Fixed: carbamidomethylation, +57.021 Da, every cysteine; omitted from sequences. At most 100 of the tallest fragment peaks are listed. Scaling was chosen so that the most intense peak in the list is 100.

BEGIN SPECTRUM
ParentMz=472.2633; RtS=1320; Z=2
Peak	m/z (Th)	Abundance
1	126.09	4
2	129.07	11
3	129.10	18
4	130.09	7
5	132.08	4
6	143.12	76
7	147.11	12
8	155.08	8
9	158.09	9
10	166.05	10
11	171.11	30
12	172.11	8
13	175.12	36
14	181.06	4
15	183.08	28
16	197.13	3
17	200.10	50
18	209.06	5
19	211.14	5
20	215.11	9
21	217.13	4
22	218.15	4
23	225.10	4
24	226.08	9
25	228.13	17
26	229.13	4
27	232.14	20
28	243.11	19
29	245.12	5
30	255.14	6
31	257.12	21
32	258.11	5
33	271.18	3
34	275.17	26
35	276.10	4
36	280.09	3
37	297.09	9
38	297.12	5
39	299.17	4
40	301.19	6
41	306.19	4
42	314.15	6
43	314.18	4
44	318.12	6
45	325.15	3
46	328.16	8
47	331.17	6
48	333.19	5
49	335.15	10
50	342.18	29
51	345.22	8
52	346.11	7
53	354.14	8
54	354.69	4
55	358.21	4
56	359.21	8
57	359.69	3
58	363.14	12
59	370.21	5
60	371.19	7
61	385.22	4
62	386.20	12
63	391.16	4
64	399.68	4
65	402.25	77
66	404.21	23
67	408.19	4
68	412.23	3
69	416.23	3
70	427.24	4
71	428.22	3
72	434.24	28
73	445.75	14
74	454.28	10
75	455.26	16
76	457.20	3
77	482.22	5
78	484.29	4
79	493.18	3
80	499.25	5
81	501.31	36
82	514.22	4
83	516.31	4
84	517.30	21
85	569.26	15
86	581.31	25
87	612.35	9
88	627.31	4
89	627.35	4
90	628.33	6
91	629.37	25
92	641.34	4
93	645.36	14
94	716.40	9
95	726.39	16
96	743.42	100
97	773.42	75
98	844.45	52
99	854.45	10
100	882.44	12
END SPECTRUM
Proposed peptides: {"VAGAQIQ(deam)GAK": "98%"}
Molecular formula: C40H70N12O14
Calculated mass: 942.5134 Da
Mass error: -1.5 ppm
From protein: NAD(P) transhydrogenase, mitochondrial (NNT, Q13423)
Residues: 108-117
Taxon: Homo sapiens
Measured neutral mass: 942.512 Da
Stretches of unproven order: none
Peak annotations: 129.10 [y1-H2O+] | 130.09 [y1-NH3+] | 143.12 [a2+] | 147.11 [y1+] | 171.11 [b2+] | 200.10 [int AGA] | 218.15 [y2+] | 228.13 [b3+] | 257.12 [int GAQ] | 258.11 [int Q(deam)GA] | 271.18 [a4+] | 275.17 [y3+] | 299.17 [b4+] | 328.16 [int AGAQ] | 370.21 [int GAQI] | 371.19 [int QIQ(deam)] | 386.20 [y4-H2O+] | 404.21 [y4+] | 517.30 [y5+] | 628.33 [y6-NH3+] | 645.36 [y6+] | 716.40 [y7+] | 773.42 [y8+] | 844.45 [y9+]

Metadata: The sample was prepared from Homo sapiens. Sample conditions: clinical group: histologically normal; time: adult; material: heart; extract: basic reversed-phase peptide fractionation; method: basic reversed-phase fractionation, LTQ Orbitrap Elite; fraction: 10. The proteins had been digested by trypsin. Frag. method: HCD.